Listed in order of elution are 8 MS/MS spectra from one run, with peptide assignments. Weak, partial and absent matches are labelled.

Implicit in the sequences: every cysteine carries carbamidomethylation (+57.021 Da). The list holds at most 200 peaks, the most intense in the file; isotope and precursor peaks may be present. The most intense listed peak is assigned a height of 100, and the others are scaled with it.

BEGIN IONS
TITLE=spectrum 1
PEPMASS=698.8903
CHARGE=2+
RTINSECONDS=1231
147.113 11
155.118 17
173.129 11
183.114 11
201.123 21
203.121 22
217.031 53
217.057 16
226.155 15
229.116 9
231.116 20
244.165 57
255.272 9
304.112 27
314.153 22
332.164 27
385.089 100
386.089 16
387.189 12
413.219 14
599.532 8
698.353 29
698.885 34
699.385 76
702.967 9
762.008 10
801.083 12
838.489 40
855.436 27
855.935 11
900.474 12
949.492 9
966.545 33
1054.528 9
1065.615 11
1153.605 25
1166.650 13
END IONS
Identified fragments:
* 147.113 = y1 +K
* 244.165 = y2 +P
* 838.489 = y9
* 966.545 = y10 +Q
* 1065.615 = y11 +V
* 231.116 = b2 +VM
* 332.164 = b3 +T
* 900.474 = b9
* 1153.605 = b12 +PGV
* 226.155 = y2-H2O
* 314.153 = b3-H2O
* 413.219 = b4-H2O
* 203.121 = a2
* 698.885 = precursor²⁺
* 173.129 = TV-CO internal
* 183.114 = TV-H2O internal
* 201.123 = TV internal
Ranked matches:
1. VMTVQGGARPGVPK | 99%

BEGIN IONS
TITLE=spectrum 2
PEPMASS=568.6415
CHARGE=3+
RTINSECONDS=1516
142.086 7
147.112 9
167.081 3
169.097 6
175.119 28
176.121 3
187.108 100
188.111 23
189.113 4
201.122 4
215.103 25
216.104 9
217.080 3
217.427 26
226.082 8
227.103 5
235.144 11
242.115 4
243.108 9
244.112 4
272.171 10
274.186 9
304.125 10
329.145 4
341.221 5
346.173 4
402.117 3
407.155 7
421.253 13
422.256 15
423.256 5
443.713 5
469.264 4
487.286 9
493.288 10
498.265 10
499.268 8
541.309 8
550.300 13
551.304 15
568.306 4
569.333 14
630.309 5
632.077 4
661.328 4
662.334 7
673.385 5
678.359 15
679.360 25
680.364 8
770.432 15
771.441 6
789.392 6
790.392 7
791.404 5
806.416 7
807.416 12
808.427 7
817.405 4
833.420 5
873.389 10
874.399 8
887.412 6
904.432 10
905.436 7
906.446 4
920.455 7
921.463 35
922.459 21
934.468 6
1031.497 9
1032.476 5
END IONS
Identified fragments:
* 147.112 = y1 +K
* 487.286 = y5
* 673.385 = y7 +SV
* 770.432 = y8 +P
* 422.256 = b4
* 493.288 = b5 +A
* 833.420 = b8 +PEN
* 934.468 = b9 +T
* 187.108 = y4-NH3²⁺
* 235.144 = y5-H2O²⁺
* 242.115 = PSG internal
* 423.256 = b4 13C
* 771.441 = y8 13C
Ranked matches:
1. RPPAAPENTPSVPSGVK | 90%
Apparently also in the isolation window: DVNQQEFVR (2+, m/z 567.78): y1 175.119, b2 215.103, y2 274.186, b3 329.145, y3 421.253, y4 550.300, y5 678.359, y6 806.416, y7 920.455

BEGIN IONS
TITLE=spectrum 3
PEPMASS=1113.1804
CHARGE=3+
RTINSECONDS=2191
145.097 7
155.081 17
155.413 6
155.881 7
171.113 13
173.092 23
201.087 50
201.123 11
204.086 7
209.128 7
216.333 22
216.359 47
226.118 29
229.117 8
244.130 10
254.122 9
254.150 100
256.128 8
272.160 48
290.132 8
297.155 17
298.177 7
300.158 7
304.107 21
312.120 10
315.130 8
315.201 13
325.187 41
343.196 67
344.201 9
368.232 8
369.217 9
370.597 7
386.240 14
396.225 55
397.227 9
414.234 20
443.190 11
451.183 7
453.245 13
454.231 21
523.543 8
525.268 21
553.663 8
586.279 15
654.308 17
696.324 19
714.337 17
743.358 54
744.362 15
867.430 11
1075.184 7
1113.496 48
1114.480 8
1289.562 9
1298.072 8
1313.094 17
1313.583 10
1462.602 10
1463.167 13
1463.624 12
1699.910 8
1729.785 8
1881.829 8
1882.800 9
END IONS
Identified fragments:
* 290.132 = y3 +AEA
* 743.358 = y7
* 173.092 = b2 +AT
* 272.160 = b3 +V
* 343.196 = b4 +A
* 414.234 = b5 +A
* 586.279 = b7 +GD
* 714.337 = b8 +Q
* 1298.072 = b26²⁺
* 201.087 = y2-H2O
* 155.081 = b2-H2O
* 254.150 = b3-H2O
* 325.187 = b4-H2O
* 396.225 = b5-H2O
* 453.245 = b6-H2O
* 696.324 = b8-H2O
* 1289.562 = b26-NH3²⁺
* 145.097 = a2
* 315.201 = a4
* 386.240 = a5
* 171.113 = VA internal
* 201.123 = TV internal
* 226.118 = QP internal
* 229.117 = VE internal
* 297.155 = QPA internal
* 315.130 = AAGD internal
* 454.231 = PQVE internal
* 525.268 = PQVEA internal
* 654.308 = PQVEAE internal
* 344.201 = b4 13C
* 397.227 = b5-H2O 13C
* 744.362 = y7 13C
Ranked matches:
1. ATVAAGDQPADAEMRDEPKNDVAGGQPQVEAEA | 90%

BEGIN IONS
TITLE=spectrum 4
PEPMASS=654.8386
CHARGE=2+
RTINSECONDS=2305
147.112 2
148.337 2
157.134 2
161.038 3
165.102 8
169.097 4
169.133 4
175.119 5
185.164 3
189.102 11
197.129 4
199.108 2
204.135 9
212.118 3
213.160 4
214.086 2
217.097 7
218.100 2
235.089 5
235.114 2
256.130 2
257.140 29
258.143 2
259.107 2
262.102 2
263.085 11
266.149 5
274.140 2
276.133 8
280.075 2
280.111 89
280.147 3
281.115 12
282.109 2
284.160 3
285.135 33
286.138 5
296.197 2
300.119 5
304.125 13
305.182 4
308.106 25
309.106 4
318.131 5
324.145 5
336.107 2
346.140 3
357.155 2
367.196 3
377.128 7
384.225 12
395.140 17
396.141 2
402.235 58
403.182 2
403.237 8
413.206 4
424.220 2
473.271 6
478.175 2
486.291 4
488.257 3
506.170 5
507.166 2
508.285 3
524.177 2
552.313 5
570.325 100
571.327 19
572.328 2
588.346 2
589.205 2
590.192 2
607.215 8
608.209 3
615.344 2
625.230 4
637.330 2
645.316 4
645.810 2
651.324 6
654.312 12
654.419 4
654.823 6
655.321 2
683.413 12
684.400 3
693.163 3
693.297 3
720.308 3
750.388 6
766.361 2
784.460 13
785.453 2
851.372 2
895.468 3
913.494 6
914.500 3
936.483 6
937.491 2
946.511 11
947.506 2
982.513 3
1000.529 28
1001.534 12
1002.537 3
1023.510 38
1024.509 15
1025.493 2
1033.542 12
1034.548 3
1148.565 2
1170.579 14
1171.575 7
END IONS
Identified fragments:
* 175.119 = y1 +R
* 488.257 = y4 +ANQ
* 651.324 = y5 +Y
* 750.388 = y6 +V
* 946.511 = y8 +PV
* 1033.542 = y9 +S
* 276.133 = b2 +FQ
* 259.107 = b2-NH3
* 346.140 = b3-NH3
* 947.506 = y8 13C
* 1034.548 = y9 13C
Ranked matches:
1. FQSPVVYANQR | 90%

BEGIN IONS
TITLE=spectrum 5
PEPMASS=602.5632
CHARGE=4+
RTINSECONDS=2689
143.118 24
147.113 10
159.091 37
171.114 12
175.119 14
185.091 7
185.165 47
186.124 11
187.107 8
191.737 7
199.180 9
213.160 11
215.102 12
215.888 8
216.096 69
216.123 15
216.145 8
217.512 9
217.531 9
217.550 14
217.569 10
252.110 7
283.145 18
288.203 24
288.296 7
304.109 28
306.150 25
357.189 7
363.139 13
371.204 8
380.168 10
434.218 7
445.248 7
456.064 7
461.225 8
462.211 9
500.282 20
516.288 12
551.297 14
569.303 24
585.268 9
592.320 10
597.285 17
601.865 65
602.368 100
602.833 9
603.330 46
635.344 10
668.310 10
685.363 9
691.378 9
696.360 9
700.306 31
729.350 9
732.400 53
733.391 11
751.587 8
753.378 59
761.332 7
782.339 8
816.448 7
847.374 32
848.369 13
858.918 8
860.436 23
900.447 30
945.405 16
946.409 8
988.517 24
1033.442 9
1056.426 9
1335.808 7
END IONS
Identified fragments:
* 175.119 = y1 +R
* 635.344 = y5
* 732.400 = y6 +P
* 988.517 = y8 +QQ
* 685.363 = y11²⁺ +PFH
* 858.918 = y14²⁺ +PSY
* 213.160 = b2 +LV
* 592.320 = b5 +QNH
* 691.378 = b6 +V
* 185.165 = a2
Ranked matches:
1. LVQNHVPSYPFHQQPPTYVR | 90%

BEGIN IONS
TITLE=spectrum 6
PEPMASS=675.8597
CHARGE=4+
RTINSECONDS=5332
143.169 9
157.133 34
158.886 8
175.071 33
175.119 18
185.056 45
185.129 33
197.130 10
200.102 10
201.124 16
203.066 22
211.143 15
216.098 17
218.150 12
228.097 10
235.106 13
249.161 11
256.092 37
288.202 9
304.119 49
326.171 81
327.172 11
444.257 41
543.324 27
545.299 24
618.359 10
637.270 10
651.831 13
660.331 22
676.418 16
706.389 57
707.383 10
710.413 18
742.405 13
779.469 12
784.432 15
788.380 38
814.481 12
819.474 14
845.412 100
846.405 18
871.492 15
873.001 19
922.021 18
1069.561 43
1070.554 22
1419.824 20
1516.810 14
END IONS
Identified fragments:
* 175.119 = y1 +R
* 444.257 = y4 +TAP
* 543.324 = y5 +V
* 706.389 = y6 +Y
* 819.474 = y7 +I
* 1069.561 = y9 +SY
* 203.066 = b2 +DS
* 185.056 = b2-H2O
* 256.092 = b3-H2O
* 175.071 = a2
Ranked matches:
1. DSAQSFLTVHVPLHVSYIYVTAPR | 90%

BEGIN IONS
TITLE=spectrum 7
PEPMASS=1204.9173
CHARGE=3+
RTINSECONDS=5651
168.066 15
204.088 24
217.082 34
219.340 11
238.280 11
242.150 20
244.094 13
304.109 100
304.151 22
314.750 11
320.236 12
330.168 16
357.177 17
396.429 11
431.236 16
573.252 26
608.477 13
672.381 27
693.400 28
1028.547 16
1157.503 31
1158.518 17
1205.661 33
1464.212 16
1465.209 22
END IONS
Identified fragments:
* 431.236 = y4
* 672.381 = y6 +QI
* 1028.547 = y9 +LQD
* 1464.212 = y26²⁺
* 217.082 = b2 +SE
* 330.168 = b3 +L
* 573.252 = b5 +QD
* 242.150 = IAG internal
* 357.177 = LQD internal
Ranked matches:
1. SELQDIEAQQVSEAESAREQLQDLQDQIAGQR | 60%

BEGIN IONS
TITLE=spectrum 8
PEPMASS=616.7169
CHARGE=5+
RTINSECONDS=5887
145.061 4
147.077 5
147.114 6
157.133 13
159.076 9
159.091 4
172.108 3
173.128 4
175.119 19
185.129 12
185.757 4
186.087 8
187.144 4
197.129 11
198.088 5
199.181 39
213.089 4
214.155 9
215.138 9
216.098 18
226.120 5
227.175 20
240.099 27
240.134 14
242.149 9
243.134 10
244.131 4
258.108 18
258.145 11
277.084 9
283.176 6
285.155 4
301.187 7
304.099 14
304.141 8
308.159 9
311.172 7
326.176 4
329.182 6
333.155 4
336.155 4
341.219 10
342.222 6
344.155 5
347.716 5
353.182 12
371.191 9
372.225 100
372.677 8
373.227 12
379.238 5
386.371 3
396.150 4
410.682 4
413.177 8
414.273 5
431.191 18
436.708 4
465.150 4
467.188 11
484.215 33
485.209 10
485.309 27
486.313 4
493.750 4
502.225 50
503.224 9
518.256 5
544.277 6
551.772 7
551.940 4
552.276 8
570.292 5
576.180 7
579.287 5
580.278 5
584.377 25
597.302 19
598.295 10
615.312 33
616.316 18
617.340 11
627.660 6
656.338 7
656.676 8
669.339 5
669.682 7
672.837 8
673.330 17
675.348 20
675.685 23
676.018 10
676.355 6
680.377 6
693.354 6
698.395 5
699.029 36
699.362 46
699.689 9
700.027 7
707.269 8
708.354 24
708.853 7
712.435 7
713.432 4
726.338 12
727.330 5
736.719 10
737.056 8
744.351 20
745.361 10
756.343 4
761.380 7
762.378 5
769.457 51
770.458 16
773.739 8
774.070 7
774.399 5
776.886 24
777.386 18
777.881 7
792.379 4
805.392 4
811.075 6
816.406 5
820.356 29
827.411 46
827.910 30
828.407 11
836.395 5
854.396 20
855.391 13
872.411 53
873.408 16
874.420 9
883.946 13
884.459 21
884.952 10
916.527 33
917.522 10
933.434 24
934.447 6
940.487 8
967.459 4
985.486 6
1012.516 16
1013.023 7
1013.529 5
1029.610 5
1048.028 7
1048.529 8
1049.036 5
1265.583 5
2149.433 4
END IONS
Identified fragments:
* 175.119 = y1 +R
* 551.772 = y9²⁺
* 672.837 = y11²⁺ +LE
* 708.354 = y12²⁺ +A
* 776.886 = y13²⁺ +H
* 518.256 = y13³⁺
* 827.411 = y14²⁺ +T
* 551.940 = y14³⁺
* 883.946 = y15²⁺ +L
* 940.487 = y16²⁺ +L
* 656.338 = y17³⁺ +S
* 1012.516 = y18²⁺ +G
* 675.348 = y18³⁺
* 1048.028 = y19²⁺ +A
* 699.029 = y19³⁺
* 736.719 = y20³⁺ +L
* 159.076 = b2 +TG
* 216.098 = b3 +G
* 431.191 = b5 +SQ
* 502.225 = b6 +A
* 744.351 = b8 +LE
* 872.411 = b9 +Q
* 985.486 = b10 +L
* 198.088 = b3-H2O
* 413.177 = b5-H2O
* 484.215 = b6-H2O
* 597.302 = b7-H2O
* 726.338 = b8-H2O
* 727.330 = b8-NH3
* 854.396 = b9-H2O
* 240.134 = GSL-H2O internal
* 242.149 = LAG internal
* 258.145 = GSL internal
* 329.182 = LAGS internal
* 344.155 = GSQA internal
* 353.182 = LEQ-H2O internal
* 371.191 = LEQ internal
* 503.224 = b6 13C
* 552.276 = y14³⁺ 13C
* 656.676 = y17³⁺ 13C
* 675.685 = y18³⁺ 13C
* 676.018 = y18³⁺ 13C2
* 676.355 = y18³⁺ 13C3
* 699.362 = y19³⁺ 13C
* 708.853 = y12²⁺ 13C
* 737.056 = y20³⁺ 13C
* 745.361 = b8 13C
* 777.386 = y13²⁺ 13C
* 777.881 = y13²⁺ 13C2
* 827.910 = y14²⁺ 13C
* 828.407 = y14²⁺ 13C2
* 873.408 = b9 13C
* 1013.023 = y18²⁺ 13C
* 1013.529 = y18²⁺ 13C2
* 1048.529 = y19²⁺ 13C
* 1049.036 = y19²⁺ 13C2
Ranked matches:
1. TGGSQALEQLAGSLLTHALESHAEAFRER | 99%

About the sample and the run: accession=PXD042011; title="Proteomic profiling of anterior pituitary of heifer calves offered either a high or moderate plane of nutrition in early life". Species of origin: Bos taurus. Frozen pituitary tissue was bead-homogenised and the protein extracted, then digested with the PreOmics iST kit. Label-free LC-MS/MS used an M-Class UPLC coupled to a Q Exactive HF-X in random order. Proteins were quantified with MaxQuant. The sample: material: anterior pituitary; time: 21 weeks of age. Protease for the digest: trypsin. Dissociation method: HCD.